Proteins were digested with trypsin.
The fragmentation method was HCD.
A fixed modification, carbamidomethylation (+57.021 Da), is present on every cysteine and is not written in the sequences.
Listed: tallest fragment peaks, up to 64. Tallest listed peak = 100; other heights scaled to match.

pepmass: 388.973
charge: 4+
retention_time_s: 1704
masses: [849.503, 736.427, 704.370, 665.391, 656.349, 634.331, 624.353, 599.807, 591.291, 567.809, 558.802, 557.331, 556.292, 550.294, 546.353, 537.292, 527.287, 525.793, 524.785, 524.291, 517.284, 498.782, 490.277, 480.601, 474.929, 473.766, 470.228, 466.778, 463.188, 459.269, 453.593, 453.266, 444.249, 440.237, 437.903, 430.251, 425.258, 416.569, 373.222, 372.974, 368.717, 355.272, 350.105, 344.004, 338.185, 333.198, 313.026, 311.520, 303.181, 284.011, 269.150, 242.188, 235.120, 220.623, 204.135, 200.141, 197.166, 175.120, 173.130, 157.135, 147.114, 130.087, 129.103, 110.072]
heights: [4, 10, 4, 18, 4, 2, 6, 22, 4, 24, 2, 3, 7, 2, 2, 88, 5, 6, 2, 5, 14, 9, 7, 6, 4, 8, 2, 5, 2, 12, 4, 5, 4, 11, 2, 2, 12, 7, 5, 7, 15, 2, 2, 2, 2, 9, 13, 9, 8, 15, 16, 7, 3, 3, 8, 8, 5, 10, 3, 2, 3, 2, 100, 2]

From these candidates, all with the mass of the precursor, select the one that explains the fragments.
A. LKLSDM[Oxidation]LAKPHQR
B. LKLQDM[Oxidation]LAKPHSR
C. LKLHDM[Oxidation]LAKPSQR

A fits best. Counting the matched b and y ions gives 22 for A, 8 for B and 9 for C.

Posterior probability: 99%
Interpreted peaks:
537.292 → y4
567.809 → y10-CH4SO++
599.807 → y10++
665.391 → y5
269.150 → y4++
368.717 → y6++
425.258 → y7++
440.237 → y3
175.120 → y1
736.427 → y6
333.198 → y5++
498.782 → y8++
200.141 → internal-AK
303.181 → y2
242.188 → b2
372.974 → p-CH4SO++++
556.292 → y9++
480.601 → y12+++
624.353 → y11-CH4SO++
373.222 → p-CH4SO++++ isotope
524.291 → y9-CH4SO++
466.778 → y8-CH4SO++
591.291 → y10-NH3++
704.370 → b6
849.503 → y7
656.349 → y11++
444.249 → internal-KLSD
220.623 → y3++
557.331 → b5
235.120 → internal-PH
350.105 → internal-SDM[Oxidation]
437.903 → y11+++
463.188 → internal-LSDM[Oxidation]
355.272 → b3
110.072 → imm. H